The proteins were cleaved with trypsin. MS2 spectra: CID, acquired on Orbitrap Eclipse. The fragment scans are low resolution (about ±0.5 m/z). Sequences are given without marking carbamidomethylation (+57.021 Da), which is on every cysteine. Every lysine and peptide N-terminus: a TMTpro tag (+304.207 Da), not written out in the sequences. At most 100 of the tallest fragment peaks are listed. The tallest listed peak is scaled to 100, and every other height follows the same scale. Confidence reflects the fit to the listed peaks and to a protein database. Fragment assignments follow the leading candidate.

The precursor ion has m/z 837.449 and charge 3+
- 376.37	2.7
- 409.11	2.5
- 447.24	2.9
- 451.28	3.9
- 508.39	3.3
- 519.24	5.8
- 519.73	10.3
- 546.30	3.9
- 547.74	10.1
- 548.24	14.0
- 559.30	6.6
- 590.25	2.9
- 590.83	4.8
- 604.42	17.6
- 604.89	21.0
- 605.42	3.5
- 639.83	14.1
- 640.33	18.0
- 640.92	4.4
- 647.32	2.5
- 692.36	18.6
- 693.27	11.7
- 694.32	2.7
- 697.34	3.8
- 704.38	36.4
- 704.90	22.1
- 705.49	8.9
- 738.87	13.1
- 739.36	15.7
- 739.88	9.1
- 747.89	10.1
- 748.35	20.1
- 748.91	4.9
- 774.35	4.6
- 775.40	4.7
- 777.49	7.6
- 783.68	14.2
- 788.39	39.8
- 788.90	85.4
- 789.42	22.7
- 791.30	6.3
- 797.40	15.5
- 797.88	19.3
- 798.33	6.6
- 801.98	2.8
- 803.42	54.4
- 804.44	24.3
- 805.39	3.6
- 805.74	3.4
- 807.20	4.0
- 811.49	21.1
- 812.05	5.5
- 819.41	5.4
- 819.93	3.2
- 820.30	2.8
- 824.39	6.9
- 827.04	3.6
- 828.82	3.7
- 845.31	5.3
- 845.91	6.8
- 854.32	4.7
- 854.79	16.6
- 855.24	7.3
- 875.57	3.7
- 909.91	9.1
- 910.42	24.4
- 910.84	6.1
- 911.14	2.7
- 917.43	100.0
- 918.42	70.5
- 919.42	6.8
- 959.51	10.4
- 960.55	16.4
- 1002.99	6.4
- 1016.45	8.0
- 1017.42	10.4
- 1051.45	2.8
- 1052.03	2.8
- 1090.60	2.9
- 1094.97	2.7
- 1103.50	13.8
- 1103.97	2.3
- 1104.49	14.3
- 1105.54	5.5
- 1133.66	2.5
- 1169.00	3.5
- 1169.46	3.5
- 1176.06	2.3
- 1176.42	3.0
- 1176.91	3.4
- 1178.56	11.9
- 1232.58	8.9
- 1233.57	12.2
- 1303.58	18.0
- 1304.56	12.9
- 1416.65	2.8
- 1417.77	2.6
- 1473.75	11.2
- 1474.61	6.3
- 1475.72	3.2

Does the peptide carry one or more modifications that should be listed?
No, there is none to report.

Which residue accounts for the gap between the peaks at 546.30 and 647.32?
Gap 101.02: threonine (T), residue mass 101.05.

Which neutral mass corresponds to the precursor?
Taking the proton mass 1.00728 off the m/z and then multiplying by 3 gives 2509.325 Da.

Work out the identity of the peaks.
{"409.11": "y3+ +YAR", "692.36": "y6+ +PGE", "917.43": "y8+ +PQ", "1016.45": "y9+ +V", "1103.50": "y10+ +S", "1232.58": "y11+ +E", "1303.58": "y12+ +A", "1416.65": "y13+ +L", "1473.75": "y14+ +G", "854.79": "y16++ +PH", "376.37": "b1+ +A", "447.24": "b2+ +A", "546.30": "b3+ +V", "647.32": "b4+ +T", "803.42": "b6+ +GV", "519.73": "b8++ +PH", "548.24": "b9++ +G", "604.42": "b10++ +L", "640.33": "b11++ +A", "748.35": "b13++ +ES", "797.88": "b14++ +V", "910.42": "b16++ +PQ", "738.87": "b13-H2O++", "788.39": "b14-H2O++", "704.38": "b5+ or b12++", "804.44": "b6+ isotope", "918.42": "y8+ isotope", "1304.56": "y12+ isotope", "1417.77": "y13+ isotope", "1474.61": "y14+ isotope"}

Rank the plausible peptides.
AAVTGVPHGLAESVPQPGEYAR
Match confidence: near certain, 99%

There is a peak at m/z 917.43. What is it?
You are looking at y8+ at m/z 917.43, which corresponds to the last 8 residues (PQPGEYAR), charge 1+.